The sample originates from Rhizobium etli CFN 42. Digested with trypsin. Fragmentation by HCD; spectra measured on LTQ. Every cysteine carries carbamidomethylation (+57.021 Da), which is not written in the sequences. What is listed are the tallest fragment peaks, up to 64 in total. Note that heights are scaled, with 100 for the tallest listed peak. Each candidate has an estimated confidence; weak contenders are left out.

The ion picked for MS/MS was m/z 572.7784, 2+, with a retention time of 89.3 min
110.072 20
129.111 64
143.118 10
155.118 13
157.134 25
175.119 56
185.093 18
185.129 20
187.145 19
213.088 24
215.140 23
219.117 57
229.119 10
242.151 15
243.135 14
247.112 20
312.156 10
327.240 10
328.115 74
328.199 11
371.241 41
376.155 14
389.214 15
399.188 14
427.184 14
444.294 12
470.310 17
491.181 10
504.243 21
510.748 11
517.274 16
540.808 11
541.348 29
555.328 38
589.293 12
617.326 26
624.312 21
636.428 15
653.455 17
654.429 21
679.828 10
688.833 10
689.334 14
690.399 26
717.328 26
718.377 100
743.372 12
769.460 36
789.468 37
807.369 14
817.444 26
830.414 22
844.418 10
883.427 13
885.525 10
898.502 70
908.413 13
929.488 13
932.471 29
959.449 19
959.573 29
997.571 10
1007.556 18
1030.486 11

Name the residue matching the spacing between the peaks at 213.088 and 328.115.
The step is 115.027; aspartate (D) has residue mass 115.027 and matches it.

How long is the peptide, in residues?
10 residues in total.

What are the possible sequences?
DPDVTIDVDR
Confidence: 99%
Not ruled out: -

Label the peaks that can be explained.
175.119 -> y1, 185.093 -> a2, 213.088 -> b2, 312.156 -> int. PDV, 328.115 -> b3, 389.214 -> y3, 399.188 -> a4, 427.184 -> b4, 504.243 -> y4, 617.326 -> y5, 718.377 -> y6, 817.444 -> y7, 932.471 -> y8
Probable second peptide in the scan: M(ox)VEDLAVPVR, charge 2, m/z 572.81; its peaks: 247.112 -> b2, 371.241 -> y3, 376.155 -> b3, 470.310 -> y4, 491.181 -> b4, 541.348 -> y5, 654.429 -> y6, 769.460 -> y7, 898.502 -> y8, 997.571 -> y9